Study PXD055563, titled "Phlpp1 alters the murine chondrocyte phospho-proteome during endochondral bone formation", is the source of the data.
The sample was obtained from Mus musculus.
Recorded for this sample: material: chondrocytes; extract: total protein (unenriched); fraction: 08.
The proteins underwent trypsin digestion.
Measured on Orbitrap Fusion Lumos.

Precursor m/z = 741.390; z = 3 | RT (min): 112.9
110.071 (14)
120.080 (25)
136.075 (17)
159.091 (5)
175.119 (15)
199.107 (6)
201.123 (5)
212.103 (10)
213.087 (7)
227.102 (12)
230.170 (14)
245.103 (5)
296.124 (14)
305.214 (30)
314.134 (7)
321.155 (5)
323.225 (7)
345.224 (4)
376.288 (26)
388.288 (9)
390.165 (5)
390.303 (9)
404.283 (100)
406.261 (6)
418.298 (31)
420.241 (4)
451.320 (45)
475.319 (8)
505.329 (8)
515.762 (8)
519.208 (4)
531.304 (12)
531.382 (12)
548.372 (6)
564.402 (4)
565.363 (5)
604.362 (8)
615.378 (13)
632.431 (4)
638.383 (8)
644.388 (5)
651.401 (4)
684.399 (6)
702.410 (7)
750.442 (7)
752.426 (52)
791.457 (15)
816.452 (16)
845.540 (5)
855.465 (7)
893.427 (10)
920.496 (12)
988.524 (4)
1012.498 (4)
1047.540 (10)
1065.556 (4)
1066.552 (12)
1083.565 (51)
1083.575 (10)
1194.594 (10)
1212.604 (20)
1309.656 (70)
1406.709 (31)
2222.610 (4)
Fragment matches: 175.119 y1 +R | 345.224 y3 +GL | 531.304 y4 +W | 644.388 y5 +L | 791.457 y6 +F | 920.496 y7 +E | 1083.565 y8 +Y | 1212.604 y9 +E | 1309.656 y10 +P | 1406.709 y11 +P | 404.283 b1 +[TMTpro]-V | 615.378 b3 +PN | 702.410 b4 +S | 816.452 b5 +N | 1065.556 y8-H2O | 1194.594 y9-H2O | 684.399 b4-H2O | 376.288 a1 | 199.107 internal-PE-CO | 212.103 internal-PN | 227.102 internal-PE | 390.165 internal-PEY | 519.208 internal-PEYE | 120.080 Imm-F | 136.075 Imm-Y | 159.091 Imm-W | 305.214 tag ion
ID: [TMTpro]-VPNSNPPEYEFLWGLR [99%]
Elemental formula: C98[13C]7H153N23[15N]2O28
Explained intensity: 58%
Backbone bonds with an ion: 13 of 15
Protein match: Melanoma-associated antigen D1 (Maged1, Q9QYH6)
Organism: Mus musculus
Measured neutral mass: 2221.148 Da
Stretches of unproven order: P2-N3, G14-L15